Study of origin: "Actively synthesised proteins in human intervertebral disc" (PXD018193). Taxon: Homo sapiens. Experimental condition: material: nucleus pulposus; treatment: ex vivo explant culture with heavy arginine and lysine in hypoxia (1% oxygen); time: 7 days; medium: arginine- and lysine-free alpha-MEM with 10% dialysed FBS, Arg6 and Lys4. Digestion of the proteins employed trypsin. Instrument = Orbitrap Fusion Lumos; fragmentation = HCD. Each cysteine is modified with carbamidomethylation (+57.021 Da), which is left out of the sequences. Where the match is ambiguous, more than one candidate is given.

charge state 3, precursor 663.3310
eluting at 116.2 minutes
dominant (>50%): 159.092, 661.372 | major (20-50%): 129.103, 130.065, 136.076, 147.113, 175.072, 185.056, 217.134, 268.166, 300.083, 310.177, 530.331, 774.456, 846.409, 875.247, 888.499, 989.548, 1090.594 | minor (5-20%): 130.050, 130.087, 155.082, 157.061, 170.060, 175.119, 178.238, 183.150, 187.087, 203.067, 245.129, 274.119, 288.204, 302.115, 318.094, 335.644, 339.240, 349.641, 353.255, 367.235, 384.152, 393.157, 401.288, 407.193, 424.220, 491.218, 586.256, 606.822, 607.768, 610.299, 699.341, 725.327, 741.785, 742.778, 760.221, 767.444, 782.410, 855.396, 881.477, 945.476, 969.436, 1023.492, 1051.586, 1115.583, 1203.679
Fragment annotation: 175.12 y1, 288.20 y2, 401.29 y3, 530.33 y4, 661.37 y5, 774.46 y6, 888.50 y7, 989.55 y8, 1090.59 y9, 1203.68 y10, 349.64 b6^2, 393.16 b7^2, 607.77 b11^2, 384.15 b7-H2O^2, 491.22 b9-H2O^2, 203.07 a2
Possible identities:
1. N(+0.98)N(+0.98)KDSHSLTTNIMEILR 90%
Modifications: deamidation on N1 and deamidation on N2; Cleavages seen: 11 of 16; Species: Homo sapiens